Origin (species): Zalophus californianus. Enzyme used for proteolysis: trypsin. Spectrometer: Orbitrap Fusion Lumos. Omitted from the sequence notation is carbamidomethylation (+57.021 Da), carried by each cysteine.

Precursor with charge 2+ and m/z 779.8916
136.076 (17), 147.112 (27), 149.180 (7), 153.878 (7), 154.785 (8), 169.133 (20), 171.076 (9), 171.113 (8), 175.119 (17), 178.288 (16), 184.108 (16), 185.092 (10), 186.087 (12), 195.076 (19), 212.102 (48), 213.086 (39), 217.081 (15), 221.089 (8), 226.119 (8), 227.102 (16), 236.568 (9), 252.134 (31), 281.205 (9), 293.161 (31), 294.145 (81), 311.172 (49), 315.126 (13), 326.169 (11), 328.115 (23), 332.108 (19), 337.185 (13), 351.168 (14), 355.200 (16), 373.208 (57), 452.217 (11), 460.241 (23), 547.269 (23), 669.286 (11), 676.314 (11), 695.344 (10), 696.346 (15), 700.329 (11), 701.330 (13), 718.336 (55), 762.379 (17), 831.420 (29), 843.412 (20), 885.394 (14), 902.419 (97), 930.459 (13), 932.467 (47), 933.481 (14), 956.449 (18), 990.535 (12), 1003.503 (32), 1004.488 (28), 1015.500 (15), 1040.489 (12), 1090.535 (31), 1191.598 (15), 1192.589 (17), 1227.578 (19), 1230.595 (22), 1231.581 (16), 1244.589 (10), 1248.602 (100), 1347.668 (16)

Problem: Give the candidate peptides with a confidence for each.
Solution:
* NPVGTSATLGNSSPEK | 99%

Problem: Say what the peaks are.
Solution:
m/z 147.112: y1
m/z 171.113: internal-LG
m/z 184.108: a2
m/z 185.092: internal-SP
m/z 195.076: b2-NH3
m/z 212.102: b2
m/z 227.102: internal-PE
m/z 293.161: b3-H2O
m/z 294.145: b3-NH3
m/z 311.172: b3
m/z 351.168: b4-NH3
m/z 355.200: y3-H2O
m/z 373.208: y3
m/z 452.217: b5-NH3
m/z 460.241: y4
m/z 547.269: y5
m/z 700.329: y7-H2O
m/z 718.336: y7
m/z 831.420: y8
m/z 932.467: y9
m/z 1003.503: y10
m/z 1090.535: y11
m/z 1230.595: y13-H2O
m/z 1231.581: y13-NH3
m/z 1248.602: y13
m/z 1347.668: y14

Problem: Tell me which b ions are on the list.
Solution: b2 and b3.

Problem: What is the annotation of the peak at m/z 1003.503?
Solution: That's y10 at m/z 1003.503, in other words the last 10 residues (ATLGNSSPEK), charge 1+.

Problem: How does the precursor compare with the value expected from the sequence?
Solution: Taking 779.8890 as the calculated m/z, the error equals +3.3 ppm.

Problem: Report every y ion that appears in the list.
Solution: y1, y3, y4, y5, y7, y8, y9, y10, y11, y13 and y14.